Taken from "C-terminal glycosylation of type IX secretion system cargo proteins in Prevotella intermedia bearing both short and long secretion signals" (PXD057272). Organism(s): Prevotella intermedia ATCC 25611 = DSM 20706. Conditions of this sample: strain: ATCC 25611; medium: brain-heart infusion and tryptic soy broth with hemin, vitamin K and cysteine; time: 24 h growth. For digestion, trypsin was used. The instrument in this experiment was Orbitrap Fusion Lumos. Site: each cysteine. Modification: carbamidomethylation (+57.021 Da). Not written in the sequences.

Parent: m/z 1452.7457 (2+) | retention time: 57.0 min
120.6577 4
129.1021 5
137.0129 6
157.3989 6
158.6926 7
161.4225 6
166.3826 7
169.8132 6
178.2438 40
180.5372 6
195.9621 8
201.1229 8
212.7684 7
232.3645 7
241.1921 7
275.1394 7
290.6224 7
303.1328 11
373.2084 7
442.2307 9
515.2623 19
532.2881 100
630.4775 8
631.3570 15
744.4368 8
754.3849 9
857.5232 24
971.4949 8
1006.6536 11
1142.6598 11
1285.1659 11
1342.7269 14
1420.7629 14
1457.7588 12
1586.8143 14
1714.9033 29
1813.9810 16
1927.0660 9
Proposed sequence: SIATSLEM(+15.99)EIVKEDAEGLDLIVPPYR (0.50); or SIATSLEM(+15.99)EIVKEDAEGLDIIVPPYR (0.50)
Leucine and isoleucine cannot be told apart here.
Neutral mass: 2903.477 Da
Fragment assignments (top candidate): b2 201.1229, b4 373.2084, b5-H2O 442.2307, y4-NH3 515.2623, y4 532.2881, y5 631.3570, y6 744.4368, y7 857.5232, y10 1142.6598, y12 1342.7269, y13 1457.7588, y14 1586.8143, y15 1714.9033, y16 1813.9810, y17 1927.0660